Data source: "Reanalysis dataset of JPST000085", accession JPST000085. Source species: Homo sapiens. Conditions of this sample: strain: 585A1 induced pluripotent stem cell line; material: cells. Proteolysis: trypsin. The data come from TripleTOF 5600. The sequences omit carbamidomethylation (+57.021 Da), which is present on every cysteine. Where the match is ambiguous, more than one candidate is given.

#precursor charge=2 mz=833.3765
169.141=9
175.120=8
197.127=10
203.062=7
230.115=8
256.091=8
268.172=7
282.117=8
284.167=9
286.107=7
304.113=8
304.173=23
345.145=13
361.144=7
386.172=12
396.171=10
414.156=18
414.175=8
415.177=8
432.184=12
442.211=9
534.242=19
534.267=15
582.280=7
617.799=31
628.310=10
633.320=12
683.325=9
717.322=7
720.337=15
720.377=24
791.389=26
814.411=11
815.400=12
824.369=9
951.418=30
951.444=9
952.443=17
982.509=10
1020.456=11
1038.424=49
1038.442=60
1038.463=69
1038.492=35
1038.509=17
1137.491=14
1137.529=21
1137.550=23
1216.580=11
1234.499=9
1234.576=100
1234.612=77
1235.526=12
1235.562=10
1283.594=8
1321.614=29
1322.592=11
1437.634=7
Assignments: {"y1 +R": 175.12, "y4 +TEE": 534.24, "y5 +V": 633.32, "y7 +AS": 791.39, "y8 +C": 951.42, "y9 +S": 1038.44, "y10 +V": 1137.53, "y11 +P": 1234.58, "y11²⁺": 617.80, "y12 +S": 1321.61, "b3 +AGT": 230.12, "b4 +D": 345.15, "y9-H2O": 1020.46, "y11-H2O": 1216.58, "b5-H2O": 414.16, "precursor-H2O²⁺": 824.37, "internal-TDS-H2O": 286.11, "internal-TDS": 304.11}
Call: AGTDSPVSCASVTEER (high, 99%)
PTMs: only the fixed ones; Explained intensity: 40%; Bonds covered: 10 of 15; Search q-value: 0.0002